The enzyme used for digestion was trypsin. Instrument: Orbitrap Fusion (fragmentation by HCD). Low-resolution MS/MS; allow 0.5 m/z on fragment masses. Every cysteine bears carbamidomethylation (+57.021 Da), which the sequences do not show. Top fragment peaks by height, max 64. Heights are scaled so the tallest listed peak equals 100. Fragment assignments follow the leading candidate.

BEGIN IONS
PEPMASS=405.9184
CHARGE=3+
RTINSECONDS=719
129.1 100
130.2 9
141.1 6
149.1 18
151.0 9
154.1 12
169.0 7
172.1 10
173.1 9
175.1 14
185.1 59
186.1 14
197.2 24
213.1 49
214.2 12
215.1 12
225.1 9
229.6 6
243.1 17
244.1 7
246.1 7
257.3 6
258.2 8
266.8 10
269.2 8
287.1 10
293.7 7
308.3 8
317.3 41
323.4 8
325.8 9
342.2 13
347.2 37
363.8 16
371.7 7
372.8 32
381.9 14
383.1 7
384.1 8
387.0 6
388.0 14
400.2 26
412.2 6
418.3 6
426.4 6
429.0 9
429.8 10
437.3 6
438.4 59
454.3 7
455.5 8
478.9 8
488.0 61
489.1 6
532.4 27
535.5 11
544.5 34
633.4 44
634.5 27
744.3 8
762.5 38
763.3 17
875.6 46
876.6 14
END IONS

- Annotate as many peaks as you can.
  y1 at 175.1, y2 at 246.1, y3 at 347.2, y5 at 532.4, y5^2 at 266.8, y6 at 633.4, y6^2 at 317.3, y7 at 762.5, y7^2 at 381.9, y8 at 875.6, y8^2 at 438.4, y9^2 at 488.0, y9^3 at 325.8, y10^2 at 544.5, b4 at 454.3, y6-18^2 at 308.3, y9-18^2 at 478.9, y10-18^2 at 535.5, b3-18 at 323.4, b4-17 at 437.3, parent-18^3 at 400.2, y7 iso1 at 763.3, y8 iso1 at 876.6

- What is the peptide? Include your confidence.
  KLVLETGKTAR (very strong, 99%)

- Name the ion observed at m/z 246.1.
  Peak at m/z 246.1, assigned y2: the last 2 residues (AR), charge 1+.

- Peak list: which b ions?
  b4.

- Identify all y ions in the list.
  y1, y2, y3, y5, y6, y7, y8, y9 and y10.

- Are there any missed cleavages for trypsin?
  2 altogether: after K1 and K8.